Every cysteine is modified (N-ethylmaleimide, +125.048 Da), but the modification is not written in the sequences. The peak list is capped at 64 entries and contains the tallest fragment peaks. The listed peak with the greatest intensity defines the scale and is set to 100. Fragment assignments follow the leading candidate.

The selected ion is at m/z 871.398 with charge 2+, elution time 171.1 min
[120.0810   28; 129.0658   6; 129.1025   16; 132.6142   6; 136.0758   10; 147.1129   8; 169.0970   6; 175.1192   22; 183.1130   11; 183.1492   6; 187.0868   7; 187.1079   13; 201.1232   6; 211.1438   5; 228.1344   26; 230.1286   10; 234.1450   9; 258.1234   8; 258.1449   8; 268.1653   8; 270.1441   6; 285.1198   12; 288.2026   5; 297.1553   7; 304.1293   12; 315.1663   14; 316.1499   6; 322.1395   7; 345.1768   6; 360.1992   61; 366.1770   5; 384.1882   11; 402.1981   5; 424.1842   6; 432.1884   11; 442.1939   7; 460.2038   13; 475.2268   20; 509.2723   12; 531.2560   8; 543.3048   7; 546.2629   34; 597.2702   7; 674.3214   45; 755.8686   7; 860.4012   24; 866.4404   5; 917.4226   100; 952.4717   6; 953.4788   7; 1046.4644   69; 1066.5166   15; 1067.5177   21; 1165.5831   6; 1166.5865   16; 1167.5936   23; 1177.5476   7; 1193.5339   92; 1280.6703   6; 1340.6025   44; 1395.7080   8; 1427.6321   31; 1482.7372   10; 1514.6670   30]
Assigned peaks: {"immonium F": 120.08, "b2": 129.07, "VS-H2O internal": 169.10, "y1": 175.12, "VS internal": 187.11, "b3": 228.13, "AVS internal": 258.14, "b4-H2O": 297.16, "SSF-H2O internal": 304.13, "b4": 315.17, "SSF internal": 322.14, "AVSS internal": 345.18, "y3": 360.20, "b5-H2O": 384.19, "b5": 402.20, "FFE internal": 424.18, "y4": 475.23, "b6-H2O": 531.26, "y5": 546.26, "y10²⁺": 597.27, "y6": 674.32, "y7": 860.40, "y8": 917.42, "y9": 1046.46, "y10": 1193.53, "y11": 1340.60, "y12": 1427.63, "y13": 1514.67}
Best match: GAVSSFFEGWQADGQR
Conf.: confident, 99%
Also possible: none in contention
Modifications: none | Chemical formula: C77H108N22O25 | Cleavages seen: 13 of 15 | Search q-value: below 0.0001 | Order taken from the database: G1-A2, G14-Q15

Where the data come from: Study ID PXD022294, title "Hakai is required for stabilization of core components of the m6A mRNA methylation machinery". Sampled organism(s): Drosophila melanogaster. Sample conditions: strain: S2R+; material: cells; genotype: control knockdown (lacZ dsRNA). The proteins underwent trypsin digestion. The measurements used Q Exactive Plus as the mass spectrometer and HCD for fragmentation.